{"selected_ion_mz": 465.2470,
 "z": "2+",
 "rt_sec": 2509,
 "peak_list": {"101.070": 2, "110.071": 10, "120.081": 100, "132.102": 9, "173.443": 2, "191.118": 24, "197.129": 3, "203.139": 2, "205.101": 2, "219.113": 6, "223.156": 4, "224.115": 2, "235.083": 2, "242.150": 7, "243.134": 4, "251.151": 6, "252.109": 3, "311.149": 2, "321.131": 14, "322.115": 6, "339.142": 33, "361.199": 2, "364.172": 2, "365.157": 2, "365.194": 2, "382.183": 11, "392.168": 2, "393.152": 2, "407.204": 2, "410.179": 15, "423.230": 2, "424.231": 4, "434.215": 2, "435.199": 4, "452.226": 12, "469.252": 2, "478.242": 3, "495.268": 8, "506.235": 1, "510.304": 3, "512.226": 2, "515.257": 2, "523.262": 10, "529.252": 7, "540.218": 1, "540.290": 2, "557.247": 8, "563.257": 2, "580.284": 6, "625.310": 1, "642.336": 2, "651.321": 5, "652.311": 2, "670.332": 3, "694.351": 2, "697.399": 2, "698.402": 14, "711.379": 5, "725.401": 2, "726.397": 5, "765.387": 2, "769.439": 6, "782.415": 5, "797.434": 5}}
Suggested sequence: FASNHIQL (high)
Mods: none | Elemental formula: C42H64N12O12 | Error: +3.0 ppm | Intensity explained: 69% | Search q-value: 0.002 | Protein: Cytoplasmic polyadenylation element-binding protein 4 (CPEB4, Q17RY0) | Location: 338-345 | Precursor neutral mass: 928.479 Da | Order not fixed by the main ion series: S3-N4
Peak annotations: immonium F = 120.081, SNH internal = 339.142, a2 = 191.118, ASNH internal = 410.179, SNH-H2O internal = 321.131, SNHI internal = 452.226, immonium H = 110.071, y1 = 132.102, b5 = 557.247, a5 = 529.252, y2-H2O = 242.150, b2 = 219.113, HI internal = 251.151, y7 = 782.415, y6 = 711.379, HI-CO internal = 223.156, y2-NH3 = 243.134, NH internal = 252.109, y4 = 510.304, b6 = 670.332, a6 = 642.336, NHI internal = 365.194, immonium Q = 101.070, y6-NH3 = 694.351, NH-CO internal = 224.115, y7-NH3 = 765.387, b5-NH3 = 540.218

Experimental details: organism=Homo sapiens. Enzyme: none (no digestion step). The spectra were recorded on Orbitrap Fusion.